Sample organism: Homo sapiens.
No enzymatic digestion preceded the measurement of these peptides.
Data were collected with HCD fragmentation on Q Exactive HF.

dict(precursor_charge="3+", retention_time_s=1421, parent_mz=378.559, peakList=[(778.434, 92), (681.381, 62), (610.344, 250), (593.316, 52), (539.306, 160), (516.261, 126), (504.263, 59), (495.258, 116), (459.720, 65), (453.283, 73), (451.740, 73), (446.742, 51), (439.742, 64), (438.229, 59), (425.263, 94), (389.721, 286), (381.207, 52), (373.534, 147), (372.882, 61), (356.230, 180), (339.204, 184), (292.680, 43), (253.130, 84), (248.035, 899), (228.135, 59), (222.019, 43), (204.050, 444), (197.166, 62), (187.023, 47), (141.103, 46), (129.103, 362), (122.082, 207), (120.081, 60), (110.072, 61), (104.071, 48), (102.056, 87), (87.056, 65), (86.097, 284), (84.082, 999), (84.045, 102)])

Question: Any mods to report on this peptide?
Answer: Modifications to report: none.

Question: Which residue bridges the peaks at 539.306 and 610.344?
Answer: The step is 71.038; alanine (A) has residue mass 71.037 and matches it.

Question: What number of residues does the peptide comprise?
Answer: 10 residues long.

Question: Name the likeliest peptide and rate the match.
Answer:
* KLNPAANHRL, 0.99

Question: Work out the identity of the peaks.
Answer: y3 = 425.263, y4 = 539.306, y5 = 610.344, y6 = 681.381, y7 = 778.434, y7^2 = 389.721, y8^2 = 446.742, b3 = 356.230, b4 = 453.283, y5-NH3 = 593.316, y7-NH3^2 = 381.207, y8-NH3^2 = 438.229, b3-NH3 = 339.204, prec-NH3^3 = 372.882, imm. K-NH3 = 84.082, imm. L/I = 86.097, imm. N = 87.056, imm. H = 110.072

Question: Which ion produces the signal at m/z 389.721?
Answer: m/z: 389.721 | Ion: y7^2 | Description: the last 7 residues (PAANHRL), charge 2+

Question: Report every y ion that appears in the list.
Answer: y3, y4, y5, y6, y7 and y8.

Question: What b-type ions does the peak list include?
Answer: b3 and b4.